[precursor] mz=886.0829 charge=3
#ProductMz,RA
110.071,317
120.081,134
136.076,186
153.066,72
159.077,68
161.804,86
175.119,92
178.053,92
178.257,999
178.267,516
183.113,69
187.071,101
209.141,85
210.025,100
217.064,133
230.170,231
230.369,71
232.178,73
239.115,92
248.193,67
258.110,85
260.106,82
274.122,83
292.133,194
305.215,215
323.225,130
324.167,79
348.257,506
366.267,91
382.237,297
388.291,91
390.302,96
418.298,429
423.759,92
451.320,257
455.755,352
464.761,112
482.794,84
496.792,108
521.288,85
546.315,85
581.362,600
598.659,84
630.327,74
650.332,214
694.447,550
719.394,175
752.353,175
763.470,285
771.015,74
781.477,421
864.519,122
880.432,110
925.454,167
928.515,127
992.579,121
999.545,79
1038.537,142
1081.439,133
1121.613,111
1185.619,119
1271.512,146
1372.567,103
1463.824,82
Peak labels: [(110.07, "immonium H"), (136.08, "immonium Y"), (258.11, "int(AGE)"), (274.12, "y2-H2O"), (292.13, "y2"), (305.22, "intact tag"), (324.17, "int(SHV)"), (390.30, "a1"), (418.30, "b1"), (581.36, "b2"), (694.45, "b3"), (752.35, "y6"), (763.47, "b4-H2O"), (781.48, "b4"), (864.52, "b5-CH4SO"), (928.52, "b5"), (992.58, "b7-CH4SO"), (999.55, "b6"), (1121.61, "b8-CH4SO"), (1185.62, "b8"), (1271.51, "y10"), (1372.57, "y11")]
Possible identities:
- [TMTpro]-LYLSM[Oxidation]AGEVTTC[Carbamidomethyl]EEHSHVC[Carbamidomethyl]L: high
Molecular formula: C106[13C]7H179N27[15N]2O38S3; Monoisotopic mass: 2655.2304 Da; Intensity explained: 41%; Bonds covered: 11 of 19; Taxon: Mus musculus; Measured neutral mass: 2655.227 Da

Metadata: This one is from Mus musculus. Conditions of this sample: material: heart. Proteolytic enzyme: trypsin. Setup: Orbitrap Fusion Lumos, HCD.